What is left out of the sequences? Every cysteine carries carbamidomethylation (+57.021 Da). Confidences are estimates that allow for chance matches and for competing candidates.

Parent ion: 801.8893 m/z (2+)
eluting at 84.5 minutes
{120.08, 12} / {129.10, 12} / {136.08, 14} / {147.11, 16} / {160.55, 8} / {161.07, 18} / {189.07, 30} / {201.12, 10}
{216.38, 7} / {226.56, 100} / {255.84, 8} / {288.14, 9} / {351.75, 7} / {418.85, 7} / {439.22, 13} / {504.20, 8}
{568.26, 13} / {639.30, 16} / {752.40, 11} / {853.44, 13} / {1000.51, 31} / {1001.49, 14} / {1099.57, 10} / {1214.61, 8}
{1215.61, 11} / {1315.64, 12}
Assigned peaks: 147.11 is y1 +K | 439.22 is y3 +YE | 568.26 is y4 +E | 639.30 is y5 +A | 752.40 is y6 +I | 853.44 is y7 +T | 1000.51 is y8 +F | 1099.57 is y9 +V | 1214.61 is y10 +D | 1315.64 is y11 +T | 189.07 is b2 +GM | 288.14 is b3 +V | 504.20 is b5 +TD | 129.10 is y1-H2O | 161.07 is a2 | 201.12 is internal-VT | 120.08 is immonium F | 136.08 is immonium Y | 1215.61 is y10 isotope
Putative peptide: GMVTDVFTIAEYEK
Probability: 0.99
Modified residues: none
Formula: C72H111N15O24S
Calculated monoisotopic mass: 1601.7647 Da
Mass error: -0.4 ppm
Observed mass: 1601.764 Da
Order taken from the database: G1-M2, Y12-E13

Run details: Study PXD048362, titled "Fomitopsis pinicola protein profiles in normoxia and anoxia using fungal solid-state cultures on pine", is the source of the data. Organism(s): Fomitopsis pinicola. Proteolysis was carried out with trypsin. Measured on Orbitrap Exploris 480.